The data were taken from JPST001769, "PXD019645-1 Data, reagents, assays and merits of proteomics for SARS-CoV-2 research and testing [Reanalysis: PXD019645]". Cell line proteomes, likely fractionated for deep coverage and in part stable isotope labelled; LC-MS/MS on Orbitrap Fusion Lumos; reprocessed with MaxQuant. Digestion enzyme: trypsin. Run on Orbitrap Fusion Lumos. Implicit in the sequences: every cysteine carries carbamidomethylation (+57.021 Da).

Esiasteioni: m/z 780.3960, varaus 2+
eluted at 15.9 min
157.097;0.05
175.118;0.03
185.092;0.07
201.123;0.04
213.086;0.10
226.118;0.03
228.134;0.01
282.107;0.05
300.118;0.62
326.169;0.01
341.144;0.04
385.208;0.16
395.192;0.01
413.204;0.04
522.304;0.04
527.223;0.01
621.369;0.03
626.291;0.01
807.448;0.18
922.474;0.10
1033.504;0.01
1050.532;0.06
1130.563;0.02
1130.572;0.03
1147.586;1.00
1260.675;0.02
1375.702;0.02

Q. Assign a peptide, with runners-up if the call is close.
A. SPDIPQDWVSFLR
ID confidence: near certain, 99%

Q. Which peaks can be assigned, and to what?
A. {"a2": 157.097, "y1": 175.118, "b2": 185.092, "int(PD)": 213.086, "int(PQ)": 226.118, "b3-H2O": 282.107, "b3": 300.118, "int(PDI)": 326.169, "int(PQD)": 341.144, "a4": 385.208, "b4-H2O": 395.192, "b4": 413.204, "y4": 522.304, "int(PQDW)": 527.223, "y5": 621.369, "int(PQDWV)": 626.291, "y6": 807.448, "y7": 922.474, "y8-NH3": 1033.504, "y8": 1050.532, "y9-NH3": 1130.563, "y9": 1147.586, "y10": 1260.675, "y11": 1375.702}

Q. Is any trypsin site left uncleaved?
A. No missed sites.